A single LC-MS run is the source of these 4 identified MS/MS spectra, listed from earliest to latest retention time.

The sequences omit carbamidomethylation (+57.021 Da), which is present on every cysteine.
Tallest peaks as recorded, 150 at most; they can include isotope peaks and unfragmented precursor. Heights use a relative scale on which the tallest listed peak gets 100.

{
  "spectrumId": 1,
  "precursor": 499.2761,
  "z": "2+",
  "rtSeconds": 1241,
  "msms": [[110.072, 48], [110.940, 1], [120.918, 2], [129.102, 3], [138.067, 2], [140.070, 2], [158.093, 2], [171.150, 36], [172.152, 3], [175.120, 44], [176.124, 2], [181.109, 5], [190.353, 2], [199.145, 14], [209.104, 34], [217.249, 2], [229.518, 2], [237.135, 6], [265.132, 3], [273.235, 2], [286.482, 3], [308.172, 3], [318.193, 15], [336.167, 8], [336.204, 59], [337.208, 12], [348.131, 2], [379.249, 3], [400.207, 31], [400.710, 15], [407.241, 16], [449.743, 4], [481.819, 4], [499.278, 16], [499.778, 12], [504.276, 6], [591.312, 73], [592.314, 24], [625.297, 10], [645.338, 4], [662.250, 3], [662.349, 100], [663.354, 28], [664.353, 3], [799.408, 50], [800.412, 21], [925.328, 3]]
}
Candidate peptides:
- VVHASTLDR	very high
Modified residues: none; Chemical formula: C42H72N14O14
Assigned peaks:
ion	m/z
immonium H	110.07
y1-NH3	158.09
a2	171.15
a2 M+1	172.15
y1	175.12
y1 M+1	176.12
internal-HA-CO	181.11
b2	199.15
internal-HA	209.10
internal-VH	237.14
internal-VHA	308.17
b3-H2O	318.19
b3	336.20
b3 M+1	337.21
a4	379.25
y7++	400.21
y7++ M+1	400.71
b4	407.24
y8++	449.74
precursor++	499.28
precursor++ M+1	499.78
y4	504.28
y5	591.31
y5 M+1	592.31
y6	662.35
y6 M+1	663.35
y6 M+2	664.35
y7	799.41
y7 M+1	800.41

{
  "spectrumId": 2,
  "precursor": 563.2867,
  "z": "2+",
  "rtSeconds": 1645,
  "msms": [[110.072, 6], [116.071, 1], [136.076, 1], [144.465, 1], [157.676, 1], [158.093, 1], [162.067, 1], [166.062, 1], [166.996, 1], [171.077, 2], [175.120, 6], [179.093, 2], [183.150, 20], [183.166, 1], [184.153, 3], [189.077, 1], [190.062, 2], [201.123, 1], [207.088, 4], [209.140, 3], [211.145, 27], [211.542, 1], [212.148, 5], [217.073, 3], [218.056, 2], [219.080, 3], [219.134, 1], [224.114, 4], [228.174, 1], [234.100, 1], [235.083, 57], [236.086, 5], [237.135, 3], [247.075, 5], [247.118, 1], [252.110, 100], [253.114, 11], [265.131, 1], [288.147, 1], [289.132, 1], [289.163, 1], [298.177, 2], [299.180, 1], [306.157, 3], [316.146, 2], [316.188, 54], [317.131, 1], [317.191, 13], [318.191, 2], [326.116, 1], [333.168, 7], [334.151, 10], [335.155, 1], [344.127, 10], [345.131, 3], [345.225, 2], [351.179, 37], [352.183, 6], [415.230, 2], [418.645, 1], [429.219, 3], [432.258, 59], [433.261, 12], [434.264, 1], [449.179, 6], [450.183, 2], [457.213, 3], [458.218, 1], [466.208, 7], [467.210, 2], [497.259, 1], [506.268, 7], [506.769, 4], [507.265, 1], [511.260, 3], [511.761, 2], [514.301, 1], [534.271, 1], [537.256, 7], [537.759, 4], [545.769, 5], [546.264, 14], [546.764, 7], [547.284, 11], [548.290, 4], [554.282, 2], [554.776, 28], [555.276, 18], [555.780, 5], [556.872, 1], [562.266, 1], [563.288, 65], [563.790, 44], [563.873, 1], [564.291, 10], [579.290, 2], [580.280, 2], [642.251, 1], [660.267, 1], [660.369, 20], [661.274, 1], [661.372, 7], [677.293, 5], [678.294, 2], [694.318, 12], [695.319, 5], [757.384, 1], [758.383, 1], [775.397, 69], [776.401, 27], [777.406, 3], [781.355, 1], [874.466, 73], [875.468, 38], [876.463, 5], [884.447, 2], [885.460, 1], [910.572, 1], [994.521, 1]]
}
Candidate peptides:
- NHVDLDSGLR	very high
Modified residues: none; Chemical formula: C46H76N16O17
Assigned peaks:
ion	m/z
immonium H	110.07
y1-NH3	158.09
y1	175.12
internal-HV-CO	209.14
a2	224.11
b2-H2O	234.10
b2-NH3	235.08
b2-NH3 M+1	236.09
internal-HV	237.14
b2	252.11
b2 M+1	253.11
b3-H2O	333.17
b3-NH3	334.15
b3-NH3 M+1	335.16
y3	345.23
b3	351.18
b3 M+1	352.18
y4-NH3	415.23
y8-NH3++	429.22
y4	432.26
y4 M+1	433.26
y4 M+2	434.26
b4-NH3	449.18
b4-NH3 M+1	450.18
b4	466.21
b4 M+1	467.21
y9-H2O++	497.26
y9++	506.27
y9++ M+1	506.77
y5	547.28
y5 M+1	548.29
precursor-H2O++	554.28
precursor-NH3++	554.78
precursor-NH3++ M+1	555.28
precursor-NH3++ M+2	555.78
precursor++	563.29
precursor++ M+1	563.79
precursor++ M+2	564.29
b5	579.29
y6	660.37
y6 M+1	661.37
b6-NH3	677.29
b6-NH3 M+1	678.29
b6	694.32
b6 M+1	695.32
y7-H2O	757.38
y7-H2O M+1	758.38
y7	775.40
y7 M+1	776.40
y7 M+2	777.41
b7	781.36
y8	874.47
y8 M+1	875.47

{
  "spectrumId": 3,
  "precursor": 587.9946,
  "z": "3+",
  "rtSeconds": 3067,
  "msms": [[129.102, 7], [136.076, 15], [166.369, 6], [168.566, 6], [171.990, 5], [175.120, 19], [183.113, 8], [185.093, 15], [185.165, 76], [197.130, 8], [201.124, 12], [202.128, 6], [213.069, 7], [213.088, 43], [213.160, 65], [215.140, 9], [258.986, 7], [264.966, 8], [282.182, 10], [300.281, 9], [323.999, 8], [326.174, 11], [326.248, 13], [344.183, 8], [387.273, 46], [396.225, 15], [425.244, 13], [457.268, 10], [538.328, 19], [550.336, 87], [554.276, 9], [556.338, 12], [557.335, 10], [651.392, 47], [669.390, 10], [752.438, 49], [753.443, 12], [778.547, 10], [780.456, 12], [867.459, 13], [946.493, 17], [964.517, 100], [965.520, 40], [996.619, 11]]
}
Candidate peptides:
- VLLTELQ[Deamidated]PDTTYIVR	very high
Modified residues: deamidation on Q7; Chemical formula: C80H132N18O26
Assigned peaks:
ion	m/z
immonium Y	136.08
y1	175.12
internal-PD-CO	185.09
a2	185.17
internal-LT-H2O	197.13
internal-PD	213.09
b2	213.16
internal-LT	215.14
internal-LTE-H2O	326.17
b3	326.25
internal-LTE	344.18
y3	387.27
internal-LLTE	457.27
b5-H2O	538.33
y4	550.34
b5	556.34
y5	651.39
y6	752.44
y6 M+1	753.44
b7-H2O	780.46
y7	867.46
y8-H2O	946.49
y8	964.52
y8 M+1	965.52

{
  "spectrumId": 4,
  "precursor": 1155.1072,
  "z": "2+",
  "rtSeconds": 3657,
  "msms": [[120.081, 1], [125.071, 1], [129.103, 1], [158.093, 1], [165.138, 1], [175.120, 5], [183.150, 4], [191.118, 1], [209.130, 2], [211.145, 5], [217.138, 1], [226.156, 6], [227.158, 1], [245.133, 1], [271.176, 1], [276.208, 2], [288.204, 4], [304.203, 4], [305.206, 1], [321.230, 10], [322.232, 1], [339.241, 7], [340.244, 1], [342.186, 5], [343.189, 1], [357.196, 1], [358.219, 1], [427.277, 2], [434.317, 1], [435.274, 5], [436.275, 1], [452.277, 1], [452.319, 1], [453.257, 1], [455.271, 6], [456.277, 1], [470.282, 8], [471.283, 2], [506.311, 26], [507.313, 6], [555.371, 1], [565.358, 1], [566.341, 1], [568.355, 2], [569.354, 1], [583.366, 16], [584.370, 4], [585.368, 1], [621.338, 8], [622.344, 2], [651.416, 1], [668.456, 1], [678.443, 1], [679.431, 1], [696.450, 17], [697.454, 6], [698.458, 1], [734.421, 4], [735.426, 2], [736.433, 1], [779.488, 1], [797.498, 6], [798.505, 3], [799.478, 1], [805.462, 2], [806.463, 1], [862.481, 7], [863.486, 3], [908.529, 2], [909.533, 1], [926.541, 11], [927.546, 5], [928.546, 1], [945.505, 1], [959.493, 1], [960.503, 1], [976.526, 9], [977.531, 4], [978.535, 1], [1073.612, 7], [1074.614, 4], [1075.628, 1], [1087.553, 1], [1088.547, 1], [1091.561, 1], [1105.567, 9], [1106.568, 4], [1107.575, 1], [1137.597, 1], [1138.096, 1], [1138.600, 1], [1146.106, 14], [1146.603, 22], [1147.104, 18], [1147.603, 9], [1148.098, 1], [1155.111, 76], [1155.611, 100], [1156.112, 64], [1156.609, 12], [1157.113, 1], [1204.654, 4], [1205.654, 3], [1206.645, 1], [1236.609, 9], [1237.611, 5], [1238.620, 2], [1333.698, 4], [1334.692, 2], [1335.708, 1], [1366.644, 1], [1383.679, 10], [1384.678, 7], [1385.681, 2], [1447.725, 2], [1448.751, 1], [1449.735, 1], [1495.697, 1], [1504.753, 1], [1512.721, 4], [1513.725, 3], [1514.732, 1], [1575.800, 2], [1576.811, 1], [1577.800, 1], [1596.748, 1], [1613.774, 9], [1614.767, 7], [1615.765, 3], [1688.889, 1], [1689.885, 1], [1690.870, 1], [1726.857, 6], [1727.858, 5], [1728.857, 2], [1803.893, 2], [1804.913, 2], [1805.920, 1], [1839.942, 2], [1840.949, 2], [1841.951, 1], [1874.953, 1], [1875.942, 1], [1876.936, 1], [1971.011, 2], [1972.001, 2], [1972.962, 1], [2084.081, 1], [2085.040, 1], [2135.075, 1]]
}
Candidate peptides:
- KPIMIITEFMENGALDAFLR	very high
Modified residues: none; Chemical formula: C105H169N25O29S2
Assigned peaks:
ion	m/z
immonium F	120.08
y1-NH3	158.09
y1	175.12
internal-PI-CO	183.15
b2-NH3	209.13
internal-PI	211.15
internal-IM-CO	217.14
b2	226.16
b2 M+1	227.16
internal-IM	245.13
y2-NH3	271.18
y2	288.20
b3-H2O	321.23
b3-H2O M+1	322.23
b3	339.24
b3 M+1	340.24
internal-PIM	342.19
internal-PIM M+1	343.19
internal-IMI	358.22
y3	435.27
y3 M+1	436.28
b4-NH3	453.26
internal-PIMI	455.27
internal-PIMI M+1	456.28
b4	470.28
b4 M+1	471.28
y4	506.31
y4 M+1	507.31
a5	555.37
b5-H2O	565.36
b5-NH3	566.34
internal-PIMII	568.36
internal-PIMII M+1	569.35
b5	583.37
b5 M+1	584.37
b5 M+2	585.37
y5	621.34
y5 M+1	622.34
a6	668.46
b6-H2O	678.44
b6-NH3	679.43
b6	696.45
b6 M+1	697.45
b6 M+2	698.46
y6	734.42
y6 M+1	735.43
y6 M+2	736.43
b7-H2O	779.49
b7	797.50
b7 M+1	798.51
y7	805.46
y7 M+1	806.46
y8	862.48
y8 M+1	863.49
b8-H2O	908.53
b8-H2O M+1	909.53
b8	926.54
b8 M+1	927.55
b8 M+2	928.55
y9-NH3	959.49
y9-NH3 M+1	960.50
y9	976.53
y9 M+1	977.53
y9 M+2	978.54
b9	1073.61
b9 M+1	1074.61
y10-H2O	1087.55
y10-H2O M+1	1088.55
y10	1105.57
y10 M+1	1106.57
y10 M+2	1107.58
precursor-H2O++	1146.11
precursor-NH3++	1146.60
precursor-NH3++ M+1	1147.10
precursor-NH3++ M+2	1147.60
precursor-NH3++ M+3	1148.10
precursor++	1155.11
precursor++ M+1	1155.61
precursor++ M+2	1156.11
precursor++ M+3	1156.61
b10	1204.65
b10 M+1	1205.65
y11	1236.61
y11 M+1	1237.61
y11 M+2	1238.62
b11	1333.70
b11 M+1	1334.69
y12-NH3	1366.64
y12	1383.68
y12 M+1	1384.68
y12 M+2	1385.68
y13-NH3	1495.70
b13	1504.75
y13	1512.72
y13 M+1	1513.73
y13 M+2	1514.73
b14	1575.80
b14 M+1	1576.81
y14-NH3	1596.75
y14	1613.77
y14 M+1	1614.77
y14 M+2	1615.77
b15	1688.89
b15 M+1	1689.89
y15	1726.86
y15 M+1	1727.86
y15 M+2	1728.86
y16	1839.94
y16 M+1	1840.95
y16 M+2	1841.95
b17	1874.95
b17 M+1	1875.94
b17 M+2	1876.94
y18	2084.08

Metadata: organism=Homo sapiens. Protease for the digest: trypsin. Fragmentation method: HCD.